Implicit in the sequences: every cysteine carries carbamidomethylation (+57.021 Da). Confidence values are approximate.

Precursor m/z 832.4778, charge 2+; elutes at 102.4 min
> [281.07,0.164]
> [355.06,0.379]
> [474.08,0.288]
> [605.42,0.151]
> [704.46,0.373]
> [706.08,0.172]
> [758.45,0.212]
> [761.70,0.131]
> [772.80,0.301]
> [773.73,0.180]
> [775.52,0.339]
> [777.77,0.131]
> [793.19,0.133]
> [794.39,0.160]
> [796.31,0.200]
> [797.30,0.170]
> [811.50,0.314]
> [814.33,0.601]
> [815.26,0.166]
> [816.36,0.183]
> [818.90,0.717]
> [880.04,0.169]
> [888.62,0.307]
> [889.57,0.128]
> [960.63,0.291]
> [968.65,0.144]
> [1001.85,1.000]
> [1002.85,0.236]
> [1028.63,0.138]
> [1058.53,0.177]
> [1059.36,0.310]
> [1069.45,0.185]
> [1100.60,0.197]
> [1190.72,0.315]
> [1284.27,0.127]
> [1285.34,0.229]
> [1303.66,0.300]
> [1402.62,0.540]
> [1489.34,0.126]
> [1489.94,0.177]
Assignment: ETGYLVLIAVMLVSR
Match confidence: firm
Other possibilities: nothing close
Modified residues: none; Calculated monoisotopic mass: 1662.9379 Da; Precursor error: +1.9 ppm; Cleavages seen: 10 of 14; Organism: Homo sapiens; Precursor neutral mass: 1662.941 Da; Order not fixed by the main ion series: E1-L5
Fragment assignments:
ion	m/z
y9	1001.85
b13	1402.62
y6	704.46
y7	775.52
b11	1190.72
y8	888.62
b12	1303.66
b9	960.63
y4	474.08
y9 13C	1002.85
b7-H2O or y7-NH3	758.45
y10	1100.60
b14	1489.94
y5	605.42

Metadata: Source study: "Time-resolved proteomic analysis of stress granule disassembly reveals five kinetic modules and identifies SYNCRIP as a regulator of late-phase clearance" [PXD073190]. The sample comes from Homo sapiens. Sample conditions: strain: HEK293T; material: stress granule cores (cells); genotype: Halo-FLAG-G3BP1 expression; treatment: sodium arsenite stress then recovery, VL1 UV crosslinking; dose: 300 µM arsenite, 30 min; extract: anti-FLAG immunoprecipitation of G3BP1-proximal proteins. Proteolytic enzyme: trypsin. Peptides were fragmented with CID and the spectra were recorded on LTQ Orbitrap. Fragment m/z values are accurate only to about 0.5.